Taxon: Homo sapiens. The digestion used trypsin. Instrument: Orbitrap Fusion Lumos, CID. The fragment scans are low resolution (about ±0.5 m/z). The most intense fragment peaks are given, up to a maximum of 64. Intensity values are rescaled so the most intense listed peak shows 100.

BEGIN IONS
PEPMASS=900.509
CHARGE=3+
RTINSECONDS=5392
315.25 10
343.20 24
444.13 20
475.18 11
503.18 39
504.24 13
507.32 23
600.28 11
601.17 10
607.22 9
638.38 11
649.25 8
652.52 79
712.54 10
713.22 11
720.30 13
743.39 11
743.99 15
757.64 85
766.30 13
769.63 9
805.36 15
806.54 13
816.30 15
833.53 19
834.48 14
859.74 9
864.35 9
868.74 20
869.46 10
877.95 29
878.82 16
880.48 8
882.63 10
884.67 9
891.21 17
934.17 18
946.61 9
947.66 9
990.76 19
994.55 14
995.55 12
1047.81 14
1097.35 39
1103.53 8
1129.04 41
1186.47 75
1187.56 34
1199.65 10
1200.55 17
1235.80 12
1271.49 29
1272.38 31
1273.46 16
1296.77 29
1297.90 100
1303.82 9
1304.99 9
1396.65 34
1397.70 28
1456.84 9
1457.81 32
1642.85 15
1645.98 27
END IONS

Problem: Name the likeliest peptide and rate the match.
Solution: (tmt)-VDYIIIK(tmt)PLPGYSC(cam)DMK(tmt)
Assignment confidence: 0.99
Not ruled out: none

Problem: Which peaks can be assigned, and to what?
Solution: [(444.13, "b2"), (507.32, "y2"), (607.22, "b3"), (652.52, "b7^2+"), (720.30, "b4"), (757.64, "b9^2+"), (833.53, "b5"), (869.46, "y5"), (877.95, "y11^2+"), (934.17, "y12^2+"), (946.61, "b6"), (990.76, "y13^2+"), (1097.35, "b15^2+"), (1129.04, "y15^2+"), (1186.47, "y8"), (1187.56, "y8 iso1"), (1303.82, "b7"), (1304.99, "b7 iso1"), (1396.65, "y10"), (1397.70, "y10 iso1")]

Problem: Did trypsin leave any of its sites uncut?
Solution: Zero.

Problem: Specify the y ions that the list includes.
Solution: y2, y5, y8, y10, y11, y12, y13 and y15.

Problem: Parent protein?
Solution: Glycerophosphocholine phosphodiesterase GPCPD1 (GPCPD1, Q9NPB8), residues 290 to 306.

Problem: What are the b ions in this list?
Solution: b2, b3, b4, b5, b6, b7, b9 and b15.